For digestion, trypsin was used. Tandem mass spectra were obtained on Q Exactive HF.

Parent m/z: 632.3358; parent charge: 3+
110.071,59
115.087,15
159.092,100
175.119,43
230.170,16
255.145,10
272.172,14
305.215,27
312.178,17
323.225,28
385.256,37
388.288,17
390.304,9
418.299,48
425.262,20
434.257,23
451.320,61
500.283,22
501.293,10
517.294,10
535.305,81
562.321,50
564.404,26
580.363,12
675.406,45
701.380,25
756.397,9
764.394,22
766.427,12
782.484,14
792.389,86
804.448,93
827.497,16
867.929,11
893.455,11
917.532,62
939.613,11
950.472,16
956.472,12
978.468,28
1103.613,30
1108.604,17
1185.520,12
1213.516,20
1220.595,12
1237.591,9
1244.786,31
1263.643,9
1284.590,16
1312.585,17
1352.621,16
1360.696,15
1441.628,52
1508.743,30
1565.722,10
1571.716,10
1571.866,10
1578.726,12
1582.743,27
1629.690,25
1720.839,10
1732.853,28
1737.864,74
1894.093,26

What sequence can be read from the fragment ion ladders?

In neutral form, the 3+ precursor at m/z 632.3358 has a mass of 1893.986 Da.

The y ladder begins at 19.018 (water plus a proton) and is read from the C-terminus:
y1 175.119: +156.101 = R
y2 312.178: +137.059 = H
y3 425.262: +113.084 = L/I
y4 562.321: +137.059 = H
y5 675.406: +113.085 = L/I
y6 804.448: +129.042 = E
y7 917.532: +113.084 = L/I
y8 1103.613: +186.081 = W
y9 1263.643: +160.030 = C(+57.02)
y10 1360.696: +97.053 = P
From the final y ion to the whole peptide (MH+): 534.30 = possibly E + T, or M + V, after taking off the terminal +304.21 (order not shown)

b series (read from the N-terminus; start 1.007, a proton):
b1 434.257: +433.250 = E with the terminal +304.21
b2 535.305: +101.048 = T
b4 792.389: +257.084 = possibly C(+57.02) + P, or E + Q (order not shown)
b5 978.468: +186.079 = W
b7 1220.595: +242.127 = possibly E + L/I (order not shown)

Assigned peptide (+304.21)-ETPC(+57.02)WIEIHLHR, theoretical mass 1893.984 Da. Caveat: nothing in these steps tells L from I.

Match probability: 99%
Assignments: {"imm H": 110.071, "imm W": 159.092, "y1": 175.119, "intact tag": 305.215, "y2": 312.178, "y3": 425.262, "b1": 434.257, "int(IHLH)": 501.293, "b2-18": 517.294, "b2": 535.305, "y4": 562.321, "y5": 675.406, "a4": 764.394, "b4": 792.389, "y6": 804.448, "y7": 917.532, "a5": 950.472, "b5": 978.468, "y8": 1103.613, "b7": 1220.595, "y9": 1263.643, "y10": 1360.696}